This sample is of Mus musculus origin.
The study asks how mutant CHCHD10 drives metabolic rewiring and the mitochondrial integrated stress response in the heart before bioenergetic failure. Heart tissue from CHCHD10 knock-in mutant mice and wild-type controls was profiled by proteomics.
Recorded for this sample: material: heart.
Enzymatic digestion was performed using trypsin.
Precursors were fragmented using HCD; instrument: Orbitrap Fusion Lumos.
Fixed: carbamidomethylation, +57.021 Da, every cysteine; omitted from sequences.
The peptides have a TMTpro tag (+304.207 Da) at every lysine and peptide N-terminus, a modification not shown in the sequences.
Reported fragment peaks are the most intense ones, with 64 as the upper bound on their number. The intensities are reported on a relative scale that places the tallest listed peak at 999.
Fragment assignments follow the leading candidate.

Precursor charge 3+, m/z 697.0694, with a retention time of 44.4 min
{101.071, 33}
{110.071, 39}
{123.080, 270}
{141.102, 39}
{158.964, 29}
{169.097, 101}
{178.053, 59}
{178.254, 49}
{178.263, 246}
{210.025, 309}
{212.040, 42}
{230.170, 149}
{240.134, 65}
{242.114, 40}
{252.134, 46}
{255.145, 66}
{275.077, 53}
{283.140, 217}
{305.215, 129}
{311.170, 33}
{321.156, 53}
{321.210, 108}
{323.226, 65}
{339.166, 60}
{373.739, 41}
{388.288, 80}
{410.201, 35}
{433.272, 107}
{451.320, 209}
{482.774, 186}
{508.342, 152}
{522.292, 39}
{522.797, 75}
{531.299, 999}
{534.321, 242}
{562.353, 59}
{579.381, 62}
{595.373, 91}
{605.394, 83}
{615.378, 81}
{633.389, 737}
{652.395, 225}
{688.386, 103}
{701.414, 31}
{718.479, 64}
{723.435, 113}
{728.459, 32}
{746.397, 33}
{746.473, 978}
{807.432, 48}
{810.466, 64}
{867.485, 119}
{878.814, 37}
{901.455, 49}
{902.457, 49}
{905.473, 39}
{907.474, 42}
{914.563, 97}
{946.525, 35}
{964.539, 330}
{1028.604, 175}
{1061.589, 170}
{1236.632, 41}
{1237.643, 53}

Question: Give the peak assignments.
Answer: 451.320 [y(1) +K]; 508.342 [y(2) +G]; 595.373 [y(3) +S]; 652.395 [y(4) +G]; 723.435 [y(5) +A]; 810.466 [y(6) +S]; 867.485 [y(7) +G]; 964.539 [y(8) +P]; 482.774 [y(8)^2]; 1061.589 [y(9) +P]; 531.299 [y(9)^2]; 433.272 [b(2) +GA]; 534.321 [b(3) +T]; 633.389 [b(4) +V]; 746.473 [b(5) +L]; 914.563 [b(7) +PA]; 1028.604 [b(8) +N]; 946.525 [y(8)-H2O]; 522.292 [y(9)-H2O^2]; 615.378 [b(4)-H2O]; 728.459 [b(5)-H2O]; 605.394 [a(4)]; 718.479 [a(5)]; 141.102 [internal PA-CO]; 169.097 [internal PA]; 242.114 [internal PGS]; 252.134 [internal PPG]; 283.140 [internal PAN]; 339.166 [internal PPGS]; 410.201 [internal PPGSA]; 305.215 [tag ion]

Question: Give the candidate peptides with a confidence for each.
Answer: GATVLPANPPGSAGSGK (0.99)

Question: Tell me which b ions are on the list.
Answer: b2, b3, b4, b5, b7 and b8.